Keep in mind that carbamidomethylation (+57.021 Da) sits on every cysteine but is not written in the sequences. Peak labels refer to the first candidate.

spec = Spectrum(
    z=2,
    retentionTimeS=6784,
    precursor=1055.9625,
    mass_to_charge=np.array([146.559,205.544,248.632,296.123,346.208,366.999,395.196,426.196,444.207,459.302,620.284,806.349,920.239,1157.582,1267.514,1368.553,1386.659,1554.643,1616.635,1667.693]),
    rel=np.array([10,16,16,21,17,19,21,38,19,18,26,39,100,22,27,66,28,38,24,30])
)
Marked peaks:
620.284	y5
806.349	y7 +GE
1267.514	y11
1368.553	y12 +T
1554.643	y13 +W
1667.693	y14 +L
444.207	b4
426.196	b4-H2O
Top candidate: DNLTLWTSDMQGEDTEQK
Chance of being right: 90%
Molecular formula: C87H135N23O36S; Calculated monoisotopic mass: 2109.9161 Da; Backbone bonds with an ion: 6 of 17; Protein match: 14-3-3 protein epsilon (MEDL_53474, A0A8S3UF93); Organism: Mytilus edulis; Neutral mass: 2109.910 Da; Residues the ladder does not order: D1-T4, S8-Q11, G12-E13, D14-K18

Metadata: Sample species: Mytilus edulis. Sample details: material: digestive gland mitochondria; extract: phosphoprotein enrichment; treatment: normoxic control. The peptides result from digestion with trypsin. MS/MS acquired on Q Exactive.